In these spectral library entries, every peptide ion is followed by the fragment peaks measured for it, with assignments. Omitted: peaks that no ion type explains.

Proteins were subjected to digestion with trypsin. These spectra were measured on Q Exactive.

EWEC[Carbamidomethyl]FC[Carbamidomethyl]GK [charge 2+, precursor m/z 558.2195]
102.055,67 a1
120.081,86 immonium F
129.102,90 y1-H2O
130.086,28 y1-NH3
133.043,31 immonium C(cam)
147.113,45 y1
186.123,8 y2-H2O
204.135,69 y2
288.134,36 a2
298.117,44 b2-H2O
364.165,100 y3
468.134,10 int C[Carbamidomethyl]FC[Carbamidomethyl]
511.235,72 y4
671.266,53 y5
800.301,39 y6
Chance of being right: 0.99